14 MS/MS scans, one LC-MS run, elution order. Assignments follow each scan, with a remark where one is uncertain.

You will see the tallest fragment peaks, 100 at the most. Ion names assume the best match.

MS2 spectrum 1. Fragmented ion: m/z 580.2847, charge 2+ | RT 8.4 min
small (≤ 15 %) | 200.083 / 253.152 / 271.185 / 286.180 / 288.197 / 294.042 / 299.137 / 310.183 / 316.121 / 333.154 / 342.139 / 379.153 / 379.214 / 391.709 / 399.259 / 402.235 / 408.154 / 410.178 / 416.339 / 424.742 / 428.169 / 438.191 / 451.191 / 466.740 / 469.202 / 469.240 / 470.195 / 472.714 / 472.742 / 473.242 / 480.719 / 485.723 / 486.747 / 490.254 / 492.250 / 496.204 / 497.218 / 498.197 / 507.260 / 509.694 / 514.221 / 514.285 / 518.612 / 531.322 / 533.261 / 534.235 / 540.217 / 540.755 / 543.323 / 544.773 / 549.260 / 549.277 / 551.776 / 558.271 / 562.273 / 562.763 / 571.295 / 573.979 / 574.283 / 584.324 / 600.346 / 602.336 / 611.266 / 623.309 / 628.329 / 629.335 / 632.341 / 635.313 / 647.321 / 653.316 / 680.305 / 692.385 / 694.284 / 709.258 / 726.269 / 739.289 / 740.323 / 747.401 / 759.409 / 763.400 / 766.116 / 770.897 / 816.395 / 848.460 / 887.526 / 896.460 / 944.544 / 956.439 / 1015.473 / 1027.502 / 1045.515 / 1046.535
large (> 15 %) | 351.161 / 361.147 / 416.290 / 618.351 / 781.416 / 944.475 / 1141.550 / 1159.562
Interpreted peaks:
- y3 +LRK, 416.290
- y4 +D, 531.322
- y5 +S, 618.351
- y6 +Y, 781.416
- y7 +Y, 944.475
- y7++, 472.742
- y8 +T, 1045.515
- y9++ +G, 551.776
- b4, 379.153
- y2-NH3, 286.180
- y4-NH3, 514.285
- y5-H2O, 600.346
- y6-H2O, 763.400
- y8-H2O, 1027.502
- b4-H2O, 361.147
- b7-H2O, 726.269
- a4, 351.161
- prec, 1159.562
Peptide matches:
1. GGTYYSDLRK | very strong, 99%

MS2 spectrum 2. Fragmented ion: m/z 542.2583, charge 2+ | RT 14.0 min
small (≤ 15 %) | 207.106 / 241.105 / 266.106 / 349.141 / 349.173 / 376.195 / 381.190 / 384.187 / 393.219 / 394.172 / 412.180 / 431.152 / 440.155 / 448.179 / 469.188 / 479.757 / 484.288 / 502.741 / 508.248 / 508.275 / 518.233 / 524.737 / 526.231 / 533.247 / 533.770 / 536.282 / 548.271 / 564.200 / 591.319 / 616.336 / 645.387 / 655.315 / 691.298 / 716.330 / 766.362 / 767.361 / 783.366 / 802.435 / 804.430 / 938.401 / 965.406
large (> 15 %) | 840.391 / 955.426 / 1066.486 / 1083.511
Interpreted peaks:
- y3 +FAR, 393.219
- y4 +D, 508.248
- y5 +F, 655.315
- y6 +Q, 783.366
- y7 +G, 840.391
- y8 +D, 955.426
- b6, 691.298
- y3-NH3, 376.195
- y8-NH3, 938.401
- b4-NH3, 412.180
- prec, 1083.511
- DGQF internal, 448.179
Peptide matches:
1. KDGQFDFAR | very strong, 99%

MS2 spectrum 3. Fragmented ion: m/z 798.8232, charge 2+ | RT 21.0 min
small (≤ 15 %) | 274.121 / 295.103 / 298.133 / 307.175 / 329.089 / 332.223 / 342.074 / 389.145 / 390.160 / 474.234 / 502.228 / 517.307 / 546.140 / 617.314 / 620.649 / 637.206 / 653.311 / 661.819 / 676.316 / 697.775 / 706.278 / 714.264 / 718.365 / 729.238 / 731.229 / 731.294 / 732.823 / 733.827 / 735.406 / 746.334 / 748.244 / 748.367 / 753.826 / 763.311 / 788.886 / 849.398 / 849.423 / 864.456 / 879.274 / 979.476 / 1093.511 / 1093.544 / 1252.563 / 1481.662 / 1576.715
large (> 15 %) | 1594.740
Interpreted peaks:
- y5, 617.314
- y6 +T, 718.365
- y7 +M, 849.423
- y12++, 706.278
- y13++ +N, 763.311
- b7, 748.244
- b8 +M, 879.274
- y12-NH3++, 697.775
- b3-NH3, 329.089
- b5-NH3, 546.140
- b7-NH3, 731.229
Peptide matches:
1. ANC[Carbamidomethyl]GC[Carbamidomethyl]GQMTDDVIR | strong, 90%

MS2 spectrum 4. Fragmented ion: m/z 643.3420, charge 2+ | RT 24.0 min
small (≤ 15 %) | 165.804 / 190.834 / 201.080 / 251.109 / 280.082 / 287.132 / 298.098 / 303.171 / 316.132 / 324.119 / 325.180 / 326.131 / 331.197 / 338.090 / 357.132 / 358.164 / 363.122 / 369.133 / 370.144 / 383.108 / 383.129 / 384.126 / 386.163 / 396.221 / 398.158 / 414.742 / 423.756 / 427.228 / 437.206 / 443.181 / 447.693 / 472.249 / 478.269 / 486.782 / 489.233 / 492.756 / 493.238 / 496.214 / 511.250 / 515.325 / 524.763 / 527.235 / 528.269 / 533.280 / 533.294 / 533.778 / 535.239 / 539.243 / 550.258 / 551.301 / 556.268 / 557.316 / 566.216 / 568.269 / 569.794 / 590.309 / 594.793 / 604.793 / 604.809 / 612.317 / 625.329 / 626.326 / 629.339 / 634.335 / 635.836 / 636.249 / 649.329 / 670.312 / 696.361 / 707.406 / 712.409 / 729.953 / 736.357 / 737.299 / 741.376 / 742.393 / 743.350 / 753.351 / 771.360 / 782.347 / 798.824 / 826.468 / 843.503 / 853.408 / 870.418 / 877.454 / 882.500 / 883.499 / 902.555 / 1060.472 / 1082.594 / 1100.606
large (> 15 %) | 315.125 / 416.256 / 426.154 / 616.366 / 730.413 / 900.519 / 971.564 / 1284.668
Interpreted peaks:
- y2 +QR, 303.171
- y3 +I, 416.256
- y4 +V, 515.325
- y5 +T, 616.366
- y6 +N, 730.413
- y7 +I, 843.503
- y8 +G, 900.519
- y9 +A, 971.564
- y10 +E, 1100.606
- b3 +ANE, 315.125
- b4 +A, 386.163
- b5 +G, 443.181
- b6 +I, 556.268
- b7 +N, 670.312
- b8 +T, 771.360
- b9 +V, 870.418
- y6-H2O, 712.409
- y7-NH3, 826.468
- y8-H2O, 882.500
- y8-NH3, 883.499
- y10-H2O, 1082.594
- b3-NH3, 298.098
- b4-NH3, 369.133
- b5-NH3, 426.154
- b6-NH3, 539.243
- b8-H2O, 753.351
- b9-NH3, 853.408
- a3, 287.132
- a6, 528.269
- prec-H2O++, 634.335
Peptide matches:
1. ANEAGINTVIQR | very strong, 99%

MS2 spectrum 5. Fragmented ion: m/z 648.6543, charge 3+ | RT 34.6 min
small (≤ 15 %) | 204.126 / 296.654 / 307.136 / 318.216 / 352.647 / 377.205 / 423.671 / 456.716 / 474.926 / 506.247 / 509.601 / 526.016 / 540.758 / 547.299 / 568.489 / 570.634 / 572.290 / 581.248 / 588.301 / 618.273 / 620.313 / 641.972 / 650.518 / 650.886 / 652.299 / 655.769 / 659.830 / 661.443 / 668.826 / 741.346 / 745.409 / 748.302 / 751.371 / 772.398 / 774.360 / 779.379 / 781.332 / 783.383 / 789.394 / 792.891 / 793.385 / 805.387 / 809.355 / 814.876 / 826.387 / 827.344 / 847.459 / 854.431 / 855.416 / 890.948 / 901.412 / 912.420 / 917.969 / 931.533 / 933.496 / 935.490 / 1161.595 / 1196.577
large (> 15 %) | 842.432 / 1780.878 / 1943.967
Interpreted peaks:
- y5, 547.299
- y9, 933.496
- y11 +EV, 1161.595
- y15++, 792.891
- y16++ +V, 842.432
- y17 +P, 1780.878
- y17++, 890.948
- b7, 783.383
- b8 +E, 912.420
- b8++, 456.716
- b9++ +V, 506.247
- y7-NH3, 772.398
- y11-H2O++, 572.290
- b10-H2O++, 540.758
- b14-NH3++, 741.346
- b15-H2O++, 805.387
- prec, 1943.967
- PVTQGH internal, 620.313
- y15++ isotope, 793.385
Peptide matches:
1. YPVTQGHEVSGEITELGK | strong, 90%

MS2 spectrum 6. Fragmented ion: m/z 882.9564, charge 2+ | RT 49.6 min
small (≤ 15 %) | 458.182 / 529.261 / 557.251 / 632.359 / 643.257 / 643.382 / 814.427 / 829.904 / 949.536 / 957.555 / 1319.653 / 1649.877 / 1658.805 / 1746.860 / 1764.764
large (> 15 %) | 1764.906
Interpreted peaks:
- y9, 957.555
- y16, 1649.877
- b5, 458.182
- b6 +V, 557.251
- b13, 1319.653
- a6, 529.261
- prec, 1764.906
Peptide matches:
1. DAAEAVHNAVVLEEVAK | strong, 90%

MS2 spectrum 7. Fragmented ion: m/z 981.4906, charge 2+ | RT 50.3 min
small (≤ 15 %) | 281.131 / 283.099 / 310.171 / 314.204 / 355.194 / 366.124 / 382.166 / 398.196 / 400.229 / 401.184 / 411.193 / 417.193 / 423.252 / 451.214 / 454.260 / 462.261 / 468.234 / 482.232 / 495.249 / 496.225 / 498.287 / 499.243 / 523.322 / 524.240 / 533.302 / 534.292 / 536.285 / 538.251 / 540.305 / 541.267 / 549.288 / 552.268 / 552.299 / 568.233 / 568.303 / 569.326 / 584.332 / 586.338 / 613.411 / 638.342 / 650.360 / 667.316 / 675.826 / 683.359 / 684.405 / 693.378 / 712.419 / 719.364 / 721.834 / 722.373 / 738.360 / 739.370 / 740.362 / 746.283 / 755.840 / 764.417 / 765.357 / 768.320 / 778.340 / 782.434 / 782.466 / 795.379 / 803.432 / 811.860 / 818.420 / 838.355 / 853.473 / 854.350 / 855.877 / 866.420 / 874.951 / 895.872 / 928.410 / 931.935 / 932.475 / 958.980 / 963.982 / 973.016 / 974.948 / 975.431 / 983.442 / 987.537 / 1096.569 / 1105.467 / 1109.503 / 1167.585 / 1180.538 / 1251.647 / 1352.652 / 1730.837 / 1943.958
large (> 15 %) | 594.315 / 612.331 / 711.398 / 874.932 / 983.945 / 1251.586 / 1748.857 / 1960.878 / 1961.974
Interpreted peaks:
- y2 +YK, 310.171
- y3 +I, 423.252
- y4 +E, 552.299
- y6 +AD, 738.360
- y7 +G, 795.379
- y8 +A, 866.420
- y10 +NE, 1109.503
- y11 +A, 1180.538
- y12 +A, 1251.586
- y13++ +V, 675.826
- y17, 1748.857
- y17++, 874.932
- b4, 398.196
- b5 +T, 499.243
- b6 +L, 612.331
- b7 +V, 711.398
- b8 +A, 782.434
- b9 +A, 853.473
- b12 +NEA, 1167.585
- y4-H2O, 534.292
- y13-NH3++, 667.316
- y17-H2O, 1730.837
- b6-H2O, 594.315
- b8-H2O, 764.417
- a6, 584.332
- prec, 1961.974
- TLV internal, 314.204
- PSTLV internal, 498.287
- PSTLVA internal, 569.326
Peptide matches:
1. VNPSTLVAANEAGADEIYK | very strong, 99%

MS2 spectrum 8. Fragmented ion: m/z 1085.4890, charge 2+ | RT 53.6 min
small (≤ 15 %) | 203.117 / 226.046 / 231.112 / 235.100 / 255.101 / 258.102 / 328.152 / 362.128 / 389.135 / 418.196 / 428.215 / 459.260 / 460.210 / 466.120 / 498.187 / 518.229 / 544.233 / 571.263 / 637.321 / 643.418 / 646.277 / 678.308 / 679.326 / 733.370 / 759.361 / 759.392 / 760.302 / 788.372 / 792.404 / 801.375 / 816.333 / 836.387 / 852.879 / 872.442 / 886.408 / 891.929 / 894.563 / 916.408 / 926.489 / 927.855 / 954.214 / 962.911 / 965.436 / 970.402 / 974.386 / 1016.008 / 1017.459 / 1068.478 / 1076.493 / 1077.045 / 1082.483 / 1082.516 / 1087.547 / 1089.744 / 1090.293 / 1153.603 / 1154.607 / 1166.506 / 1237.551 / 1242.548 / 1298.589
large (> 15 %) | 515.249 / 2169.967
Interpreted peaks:
- y3 +ENR, 418.196
- y4 +P, 515.249
- y5 +Y, 678.308
- y9, 1166.506
- y10 +A, 1237.551
- b2 +VM, 231.112
- b6, 646.277
- b7 +L, 759.361
- b9-NH3, 916.408
- a2, 203.117
Peptide matches:
1. VMQETGLSSADEMLYPENR | strong, 90%

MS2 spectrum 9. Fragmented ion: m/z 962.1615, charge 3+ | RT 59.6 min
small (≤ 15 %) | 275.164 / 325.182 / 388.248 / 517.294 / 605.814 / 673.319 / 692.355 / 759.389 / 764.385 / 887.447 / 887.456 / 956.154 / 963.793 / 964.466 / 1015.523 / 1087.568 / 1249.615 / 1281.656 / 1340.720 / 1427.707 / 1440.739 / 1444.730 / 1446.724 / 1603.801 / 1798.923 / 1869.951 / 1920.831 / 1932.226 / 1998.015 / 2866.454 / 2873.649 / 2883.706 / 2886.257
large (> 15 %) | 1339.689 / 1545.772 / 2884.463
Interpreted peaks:
- y2 +QK, 275.164
- y3 +I, 388.248
- y4 +E, 517.294
- y7 +PC[Carbamidomethyl]L, 887.456
- y8 +Q, 1015.523
- y12, 1339.689
- y13 +T, 1440.739
- y14 +Y, 1603.801
- b11++, 605.814
- b12 +A, 1281.656
- b13 +Y, 1444.730
- b14 +T, 1545.772
- b17 +PGV, 1798.923
- b18 +A, 1869.951
- b19 +Q, 1998.015
- b6-H2O++, 325.182
- b7-H2O, 764.385
- b13-NH3, 1427.707
- prec-H2O+++, 956.154
- prec, 2884.463
Peptide matches:
1. VPVENKDDLSLAYTPGVAQPC[Carbamidomethyl]LEIQK | strong, 90%

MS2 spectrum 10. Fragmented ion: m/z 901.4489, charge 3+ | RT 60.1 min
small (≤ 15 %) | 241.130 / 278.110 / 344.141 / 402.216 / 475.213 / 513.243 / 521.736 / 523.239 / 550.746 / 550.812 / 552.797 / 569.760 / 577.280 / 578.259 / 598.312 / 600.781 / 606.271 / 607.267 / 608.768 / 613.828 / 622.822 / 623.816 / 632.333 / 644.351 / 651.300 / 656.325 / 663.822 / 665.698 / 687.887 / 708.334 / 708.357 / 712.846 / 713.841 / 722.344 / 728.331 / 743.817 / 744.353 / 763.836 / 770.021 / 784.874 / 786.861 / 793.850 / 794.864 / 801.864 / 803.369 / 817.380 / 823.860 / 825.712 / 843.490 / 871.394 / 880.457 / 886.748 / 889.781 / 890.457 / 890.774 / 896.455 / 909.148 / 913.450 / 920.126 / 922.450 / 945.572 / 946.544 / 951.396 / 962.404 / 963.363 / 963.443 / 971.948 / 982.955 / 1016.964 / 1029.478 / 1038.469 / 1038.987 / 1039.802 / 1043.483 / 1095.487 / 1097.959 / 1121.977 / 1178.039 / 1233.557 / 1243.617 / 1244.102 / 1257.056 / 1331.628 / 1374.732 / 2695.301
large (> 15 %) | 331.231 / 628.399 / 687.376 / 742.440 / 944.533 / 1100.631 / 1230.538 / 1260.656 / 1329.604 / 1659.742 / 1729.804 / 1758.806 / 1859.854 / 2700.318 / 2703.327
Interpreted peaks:
- y3 +IAK, 331.231
- y6 +PSL, 628.399
- y7 +N, 742.440
- y8 +T, 843.490
- y9 +T, 944.533
- y11 +GV, 1100.631
- y11++, 550.812
- y12 +C[Carbamidomethyl], 1260.656
- y13++ +I, 687.376
- b3 +VED, 344.141
- b9++, 521.736
- b11 +MG, 1230.538
- b12 +V, 1329.604
- b14++ +IC[Carbamidomethyl], 801.864
- b15 +G, 1659.742
- b16 +V, 1758.806
- b17 +T, 1859.854
- y12-NH3, 1243.617
- b10-H2O++, 578.259
- b11-NH3++, 607.267
- b13-H2O++, 712.846
- b16-NH3++, 871.394
- b18-H2O++, 971.948
- b19-NH3++, 1029.478
- b22-NH3++, 1178.039
Peptide matches:
1. VEDIREANDMGVIC[Carbamidomethyl]GVTTNPSLIAK | very strong, 99%

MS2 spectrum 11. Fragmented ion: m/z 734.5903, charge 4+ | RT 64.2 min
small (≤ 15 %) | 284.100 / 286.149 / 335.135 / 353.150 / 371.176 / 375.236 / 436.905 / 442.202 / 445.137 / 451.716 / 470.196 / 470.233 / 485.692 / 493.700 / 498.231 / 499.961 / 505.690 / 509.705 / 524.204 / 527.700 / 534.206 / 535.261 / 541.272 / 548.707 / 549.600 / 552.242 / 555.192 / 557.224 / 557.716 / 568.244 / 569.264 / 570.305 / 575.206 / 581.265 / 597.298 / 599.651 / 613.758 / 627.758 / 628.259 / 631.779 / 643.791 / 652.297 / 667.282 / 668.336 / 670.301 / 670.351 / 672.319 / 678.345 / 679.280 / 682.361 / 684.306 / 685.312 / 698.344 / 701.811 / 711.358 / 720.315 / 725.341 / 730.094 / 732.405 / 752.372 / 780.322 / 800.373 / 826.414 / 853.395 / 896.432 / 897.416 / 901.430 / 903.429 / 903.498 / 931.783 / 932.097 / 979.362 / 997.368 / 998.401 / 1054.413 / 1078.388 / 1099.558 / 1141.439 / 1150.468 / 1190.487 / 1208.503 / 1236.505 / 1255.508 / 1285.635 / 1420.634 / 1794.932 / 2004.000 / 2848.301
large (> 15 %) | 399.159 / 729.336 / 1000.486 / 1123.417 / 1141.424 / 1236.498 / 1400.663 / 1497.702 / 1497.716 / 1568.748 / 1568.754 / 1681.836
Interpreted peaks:
- y3 +ISR, 375.236
- y4 +C[Carbamidomethyl], 535.261
- y5 +H, 672.319
- y6 +G, 729.336
- y7 +A, 800.373
- y8 +T, 901.430
- y9 +V, 1000.486
- y10 +V, 1099.558
- y11 +W, 1285.635
- y12 +D, 1400.663
- y13 +P, 1497.716
- y14 +A, 1568.754
- y15 +I, 1681.836
- y16 +L, 1794.932
- y26, 2848.301
- b6, 679.280
- b7 +T, 780.322
- b9 +C[Carbamidomethyl]G, 997.368
- b10 +G, 1054.413
- b10++, 527.700
- b11 +S, 1141.439
- b12++ +L, 627.758
- b13++ +I, 684.306
- y8-H2O++, 442.202
- y10-H2O++, 541.272
- b5-H2O, 524.204
- b9-H2O, 979.362
- b11-H2O, 1123.417
- b12-H2O, 1236.505
- b14-H2O, 1420.634
- prec-H2O++++, 730.094
- APDW internal, 470.196
- PDWV internal, 498.231
- PDWVV internal, 597.298
- PDWVVT internal, 698.344
- b12++ isotope, 628.259
Peptide matches:
1. SGSFYHTC[Carbamidomethyl]GGSLIAPDWVVTAGHC[Carbamidomethyl]ISR | very strong, 99%

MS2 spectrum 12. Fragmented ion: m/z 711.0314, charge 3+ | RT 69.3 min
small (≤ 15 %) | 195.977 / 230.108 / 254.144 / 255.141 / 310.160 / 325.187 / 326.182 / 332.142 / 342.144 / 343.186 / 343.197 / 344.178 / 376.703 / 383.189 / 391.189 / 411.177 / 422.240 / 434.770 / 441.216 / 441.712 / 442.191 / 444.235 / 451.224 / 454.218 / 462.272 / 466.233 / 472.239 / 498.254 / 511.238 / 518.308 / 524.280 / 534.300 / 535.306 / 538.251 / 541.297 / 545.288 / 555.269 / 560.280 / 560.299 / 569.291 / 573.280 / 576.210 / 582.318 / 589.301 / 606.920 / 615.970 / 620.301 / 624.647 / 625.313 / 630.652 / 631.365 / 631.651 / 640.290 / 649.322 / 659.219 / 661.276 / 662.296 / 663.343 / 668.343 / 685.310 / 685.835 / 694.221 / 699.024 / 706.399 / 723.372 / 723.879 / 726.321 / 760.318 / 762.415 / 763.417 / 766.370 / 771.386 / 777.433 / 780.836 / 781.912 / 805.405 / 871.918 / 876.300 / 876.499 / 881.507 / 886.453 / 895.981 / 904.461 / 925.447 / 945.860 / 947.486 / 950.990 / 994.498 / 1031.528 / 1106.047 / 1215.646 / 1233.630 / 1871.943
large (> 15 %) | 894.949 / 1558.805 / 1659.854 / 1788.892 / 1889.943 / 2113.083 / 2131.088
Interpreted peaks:
- y4, 534.300
- y5 +D, 649.322
- y6 +L, 762.415
- y9++ +EDL, 560.280
- y13, 1558.805
- y14 +T, 1659.854
- y15 +E, 1788.892
- y15++, 894.949
- y16 +T, 1889.943
- y16+++, 630.652
- y17+++ +I, 668.343
- b4, 343.197
- b5 +E, 472.239
- b6 +T, 573.280
- y13-NH3++, 771.386
- y16-H2O, 1871.943
- b4-H2O, 325.187
- b6-H2O, 555.269
- a6, 545.288
- prec, 2131.088
- TET internal, 332.142
- ITE internal, 344.178
- PQTLE internal, 569.291
Peptide matches:
1. AGITETPQTLEDLLDVC[Carbamidomethyl]KK | strong, 90%

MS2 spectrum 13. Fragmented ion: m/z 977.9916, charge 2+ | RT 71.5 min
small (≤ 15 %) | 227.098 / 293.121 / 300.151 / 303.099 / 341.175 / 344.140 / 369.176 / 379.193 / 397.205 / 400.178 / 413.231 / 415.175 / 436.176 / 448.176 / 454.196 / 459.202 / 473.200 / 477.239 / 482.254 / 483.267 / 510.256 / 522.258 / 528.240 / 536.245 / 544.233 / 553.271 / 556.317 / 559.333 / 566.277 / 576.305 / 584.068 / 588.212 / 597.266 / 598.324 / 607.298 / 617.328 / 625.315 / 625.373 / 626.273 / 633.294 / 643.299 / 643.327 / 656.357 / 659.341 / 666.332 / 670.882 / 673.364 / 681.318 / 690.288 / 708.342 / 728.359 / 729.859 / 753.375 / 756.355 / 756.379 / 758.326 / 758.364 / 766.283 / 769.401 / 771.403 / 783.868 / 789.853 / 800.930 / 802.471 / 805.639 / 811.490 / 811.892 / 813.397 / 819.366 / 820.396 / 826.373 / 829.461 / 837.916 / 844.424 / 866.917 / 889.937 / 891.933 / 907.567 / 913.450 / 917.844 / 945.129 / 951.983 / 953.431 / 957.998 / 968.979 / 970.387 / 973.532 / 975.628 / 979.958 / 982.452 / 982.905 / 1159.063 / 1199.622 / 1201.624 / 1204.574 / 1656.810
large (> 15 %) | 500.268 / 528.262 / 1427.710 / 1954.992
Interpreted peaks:
- y5, 559.333
- y9, 973.532
- y11 +PE, 1199.622
- y13 +PM, 1427.710
- b3 +LAD, 300.151
- b4 +D, 415.175
- b5 +I, 528.262
- b6 +P, 625.315
- b7 +M, 756.355
- b9 +PE, 982.452
- b5-H2O, 510.256
- b6-H2O, 607.298
- a5, 500.268
- a7, 728.359
- prec-H2O++, 968.979
- PGPYE internal, 544.233
Peptide matches:
1. LADDIPMPEPGPYEALVK | strong, 90%

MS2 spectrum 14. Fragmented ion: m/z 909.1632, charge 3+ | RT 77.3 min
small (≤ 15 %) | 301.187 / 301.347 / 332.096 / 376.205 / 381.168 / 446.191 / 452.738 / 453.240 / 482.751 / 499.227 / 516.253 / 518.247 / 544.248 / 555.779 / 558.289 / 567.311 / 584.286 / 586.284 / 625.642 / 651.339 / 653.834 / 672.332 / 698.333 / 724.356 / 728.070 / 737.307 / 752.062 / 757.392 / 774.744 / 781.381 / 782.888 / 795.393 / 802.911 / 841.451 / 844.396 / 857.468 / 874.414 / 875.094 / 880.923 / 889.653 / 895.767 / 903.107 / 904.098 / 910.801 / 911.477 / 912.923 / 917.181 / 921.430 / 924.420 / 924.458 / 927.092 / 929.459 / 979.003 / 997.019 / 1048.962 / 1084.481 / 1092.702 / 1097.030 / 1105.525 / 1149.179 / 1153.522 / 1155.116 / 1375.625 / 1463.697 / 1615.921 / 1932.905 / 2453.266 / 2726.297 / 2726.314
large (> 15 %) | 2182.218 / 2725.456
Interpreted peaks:
- y3 +PGK, 301.187
- y15, 1615.921
- y20, 2182.218
- b5, 544.248
- b18++, 979.003
- prec, 2725.456
Peptide matches:
1. VGNC[Carbamidomethyl]LPLENIPVGTQIHNIELLPGK | weak, 60%

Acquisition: Cleaved with trypsin.